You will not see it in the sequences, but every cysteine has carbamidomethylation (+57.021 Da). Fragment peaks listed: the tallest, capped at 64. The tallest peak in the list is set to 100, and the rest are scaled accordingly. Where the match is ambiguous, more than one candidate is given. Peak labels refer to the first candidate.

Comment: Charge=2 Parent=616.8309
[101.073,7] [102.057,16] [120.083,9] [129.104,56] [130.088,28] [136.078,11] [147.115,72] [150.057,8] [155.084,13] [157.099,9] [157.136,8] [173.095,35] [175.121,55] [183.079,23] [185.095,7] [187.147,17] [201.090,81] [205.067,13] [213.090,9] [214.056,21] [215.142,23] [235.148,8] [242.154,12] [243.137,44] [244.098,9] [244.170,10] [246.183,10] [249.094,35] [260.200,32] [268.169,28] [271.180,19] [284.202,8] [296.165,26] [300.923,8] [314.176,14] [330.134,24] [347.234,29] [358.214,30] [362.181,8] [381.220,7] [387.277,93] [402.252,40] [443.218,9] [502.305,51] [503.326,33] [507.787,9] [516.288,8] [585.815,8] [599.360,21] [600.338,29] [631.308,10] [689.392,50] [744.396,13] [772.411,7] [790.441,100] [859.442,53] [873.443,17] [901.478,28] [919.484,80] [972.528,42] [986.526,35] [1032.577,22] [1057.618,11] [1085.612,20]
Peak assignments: y1+ +K at 147.115, y2+ +V at 246.183, y3+ +T at 347.234, y5+ +GV at 503.326, y7+ +AD at 689.392, y8+ +T at 790.441, y9+ +E at 919.484, y10+ +I at 1032.577, b2+ +EA at 201.090, b3+ +I at 314.176, b4+ +E at 443.218, y1-H2O+ at 129.104, y1-NH3+ at 130.088, y6-H2O+ at 600.338, y9-H2O+ at 901.478, y10-H2O++ at 507.787, b2-H2O+ at 183.079, b3-H2O+ at 296.165, a1+ at 102.057, a2+ at 173.095, int(GV) at 157.099, int(IE-CO) at 215.142, int(IE) at 243.137, int(ADG) at 244.098
ID: EAIETADGVTVK (firm)
Calculated mass: 1231.6296 Da; Precursor error: +14.3 ppm; Explained intensity: 50%; Cleavages seen: 8 of 11; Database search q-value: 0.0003; Neutral mass: 1231.647 Da; Order not fixed by the main ion series: E1-A2, A6-D7, G8-V9
Likely also present: TM[+15.9949]IELDGTPNK (2+), giving b2+ at 249.094, y3+ at 358.214, b3+ at 362.181, y5+ at 516.288, y7+ at 744.396, y8+ at 873.443, y9+ at 986.526

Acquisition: Conditions of this sample: material: bacterial cells; medium: meat simulation medium; time: exponential growth phase. Digested with trypsin. Spectra were acquired by HCD fragmentation; the instrument was Q Exactive HF-X.